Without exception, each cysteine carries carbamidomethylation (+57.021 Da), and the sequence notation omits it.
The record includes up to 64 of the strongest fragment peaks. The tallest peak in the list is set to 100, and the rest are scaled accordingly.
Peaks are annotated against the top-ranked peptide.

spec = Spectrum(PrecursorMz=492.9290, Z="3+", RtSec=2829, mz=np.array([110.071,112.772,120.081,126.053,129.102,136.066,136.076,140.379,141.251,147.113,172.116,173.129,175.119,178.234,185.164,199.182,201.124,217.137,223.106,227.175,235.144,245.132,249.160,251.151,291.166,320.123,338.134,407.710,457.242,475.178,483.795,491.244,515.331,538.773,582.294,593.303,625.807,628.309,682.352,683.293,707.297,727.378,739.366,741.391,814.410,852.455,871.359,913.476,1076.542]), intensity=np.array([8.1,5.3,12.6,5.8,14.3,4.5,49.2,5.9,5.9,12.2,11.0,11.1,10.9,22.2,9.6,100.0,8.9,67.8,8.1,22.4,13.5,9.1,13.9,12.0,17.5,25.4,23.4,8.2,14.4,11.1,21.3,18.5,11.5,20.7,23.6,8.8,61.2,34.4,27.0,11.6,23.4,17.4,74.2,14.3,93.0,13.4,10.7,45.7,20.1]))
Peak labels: 147.113: y1, 291.166: y3, 491.244: y5, 628.309: y6, 727.378: y7, 814.410: y8, 407.710: y8++, 913.476: y9, 457.242: y9++, 1076.542: y10, 538.773: y10++, 582.294: y11++, 625.807: y12++, 682.352: y13++, 227.175: b2, 129.102: y1-H2O, 199.182: a2, 173.129: int LS-CO, 201.124: int LS, 320.123: int SSY-H2O, 338.134: int SSY, 110.071: imm H, 136.076: imm Y
Putative peptide: LLSSYVSVHAESGK [99%]
Molecular formula: C65H105N17O22
Precursor mass error: +2.1 ppm
Matched intensity: 62%
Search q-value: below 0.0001

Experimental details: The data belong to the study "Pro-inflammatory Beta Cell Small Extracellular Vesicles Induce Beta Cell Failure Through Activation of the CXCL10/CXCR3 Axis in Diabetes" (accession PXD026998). Sample: Mus musculus. The sample: strain: MIN6; material: small extracellular vesicles from beta cells. The proteins underwent trypsin digestion. MS instrument: Orbitrap Fusion Lumos | fragmentation: HCD.